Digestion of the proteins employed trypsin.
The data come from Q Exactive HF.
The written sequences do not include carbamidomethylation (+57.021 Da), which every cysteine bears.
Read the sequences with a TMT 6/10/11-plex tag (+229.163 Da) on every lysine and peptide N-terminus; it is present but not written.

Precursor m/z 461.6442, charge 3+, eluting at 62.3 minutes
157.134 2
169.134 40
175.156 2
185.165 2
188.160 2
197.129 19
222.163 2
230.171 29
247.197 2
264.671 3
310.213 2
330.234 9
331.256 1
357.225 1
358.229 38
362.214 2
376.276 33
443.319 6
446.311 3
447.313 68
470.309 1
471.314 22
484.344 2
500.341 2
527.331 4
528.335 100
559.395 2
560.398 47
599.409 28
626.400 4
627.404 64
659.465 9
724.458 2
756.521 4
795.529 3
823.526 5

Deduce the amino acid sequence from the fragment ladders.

The precursor ion at m/z 461.6442 carries charge 3+, so its neutral mass is 1381.911 Da.

y series, C-terminal end first, starting from the mass of water plus a proton (19.018):
y1 376.276: +357.258 = K(+229.16)
y2 447.313: +71.037 = A
y3 560.398: +113.085 = L/I
y4 659.465: +99.067 = V
y5 756.521: +97.056 = P
Between the last y ion and the whole peptide (MH+): 626.40 = a gap that this step does not resolve

From a start of one proton (1.007), the b ions read from the N-terminal end:
b1 358.229: +357.222 = Q with the terminal +229.16
b2 471.314: +113.085 = L/I
b3 528.335: +57.021 = G
b4 627.404: +99.069 = V
b5 724.458: +97.054 = P
b6 823.526: +99.068 = V
Remainder from the last b ion to MH+ minus water: 541.38 = a gap that this step does not resolve

The peptide in the match is QLGVPVIAK, at 1381.906 Da by calculation. Telling L from I takes more than these masses.

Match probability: 99%
Peak assignments:
mz,ion
528.335,b3
447.313,y2
627.404,b4
560.398,y3
169.134,int VP-CO
358.229,b1
376.276,y1
230.171,whole tag
599.409,a4
471.314,b2
197.129,int VP
330.234,y4²⁺
659.465,y4
443.319,a2
823.526,b6
756.521,y5
795.529,a6
724.458,b5
500.341,a3
310.213,int PVI